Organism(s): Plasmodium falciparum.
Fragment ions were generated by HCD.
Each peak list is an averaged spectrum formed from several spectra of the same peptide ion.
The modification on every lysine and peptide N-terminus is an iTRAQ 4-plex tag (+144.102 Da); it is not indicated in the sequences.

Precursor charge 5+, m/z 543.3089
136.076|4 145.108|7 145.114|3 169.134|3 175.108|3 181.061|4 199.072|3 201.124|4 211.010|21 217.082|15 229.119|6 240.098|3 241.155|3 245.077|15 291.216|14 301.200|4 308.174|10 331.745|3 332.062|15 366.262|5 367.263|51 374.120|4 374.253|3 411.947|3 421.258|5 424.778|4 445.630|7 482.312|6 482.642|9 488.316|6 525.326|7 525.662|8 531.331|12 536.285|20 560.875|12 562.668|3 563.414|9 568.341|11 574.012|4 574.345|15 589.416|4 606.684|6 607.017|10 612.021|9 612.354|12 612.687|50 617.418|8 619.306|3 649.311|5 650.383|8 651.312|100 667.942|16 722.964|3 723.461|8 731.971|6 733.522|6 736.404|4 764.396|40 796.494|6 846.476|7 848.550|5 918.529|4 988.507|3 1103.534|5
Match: YLDDLIDEEQTIKDAVKK [0.99]
Labelled peaks:
y1	291.22
y2	563.41
y3^2+	331.75
y4	733.52
y4^2+	367.26
y5	848.55
y5^2+	424.78
y6^2+	560.88
y6^3+	374.25
y7^2+	617.42
y7^3+	411.95
y8^2+	667.94
y8^3+	445.63
y9^2+	731.97
y9^3+	488.32
y10^2+	796.49
y10^3+	531.33
y11^3+	574.35
y12^2+	918.53
y12^3+	612.69
y13^3+	650.38
b1	308.17
b2	421.26
b3	536.29
b4	651.31
b5	764.40
y9-18^2+	722.96
y9-17^2+	723.46
b8-18	1103.53
a5	736.40
LD-28 internal	201.12
DE-28 internal	217.08
LD internal	229.12
DE internal	245.08
DEE internal	374.12
Y immonium	136.08
tag ion	145.11